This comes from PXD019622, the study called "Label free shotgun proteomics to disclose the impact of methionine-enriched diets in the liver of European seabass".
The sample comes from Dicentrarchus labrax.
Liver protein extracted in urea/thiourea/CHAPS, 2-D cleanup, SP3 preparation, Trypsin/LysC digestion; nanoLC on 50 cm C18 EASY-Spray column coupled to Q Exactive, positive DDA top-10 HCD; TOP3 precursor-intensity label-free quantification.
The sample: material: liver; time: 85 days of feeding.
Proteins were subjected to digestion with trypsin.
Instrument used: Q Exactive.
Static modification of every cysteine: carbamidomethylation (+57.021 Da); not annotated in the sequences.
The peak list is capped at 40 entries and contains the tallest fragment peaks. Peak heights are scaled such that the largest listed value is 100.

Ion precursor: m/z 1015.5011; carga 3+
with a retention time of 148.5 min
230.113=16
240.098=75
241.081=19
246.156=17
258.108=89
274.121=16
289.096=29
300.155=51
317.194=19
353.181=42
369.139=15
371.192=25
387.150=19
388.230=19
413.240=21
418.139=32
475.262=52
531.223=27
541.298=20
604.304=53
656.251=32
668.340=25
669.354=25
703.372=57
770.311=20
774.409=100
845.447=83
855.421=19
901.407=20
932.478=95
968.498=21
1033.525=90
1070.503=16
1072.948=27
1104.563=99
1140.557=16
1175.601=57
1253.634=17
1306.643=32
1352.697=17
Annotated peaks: 246.156 is y2, 317.194 is y3, 388.230 is y4, 475.262 is y5, 604.304 is y6, 703.372 is y7, 774.409 is y8, 845.447 is y9, 932.478 is y10, 1033.525 is y11, 1104.563 is y12, 1175.601 is y13, 1306.643 is y14, 300.155 is b3, 413.240 is b4, 541.298 is b5, 669.354 is b6, 855.421 is b8, 968.498 is b9, 1140.557 is b11, 1253.634 is b12, 1352.697 is b13, 230.113 is internal-SAA, 240.098 is internal-EQ-H2O, 258.108 is internal-EQ, 274.121 is internal-MAA, 353.181 is internal-ELQ-H2O, 369.139 is internal-EQE-H2O, 371.192 is internal-ELQ, 387.150 is internal-EQE
Candidate: GLELQQGELGDLVEQEMAATSAAVESAAAR, 99%
Modifications: none
Chemical formula: C126H210N36O49S
Theoretical neutral mass: 3043.4768 Da
Error: +1.5 ppm
Explained intensity: 84%
Bonds covered: 22 of 29
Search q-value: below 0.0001
From protein: Huntingtin-interacting protein 1-related protein (hip1, A0A8C4DZM6)
Position in protein: 792-821
Neutral mass: 3043.481 Da
Residues whose order the peaks leave open: G1-E3, G7-E8, G10-D11, E14-E16, A29-R30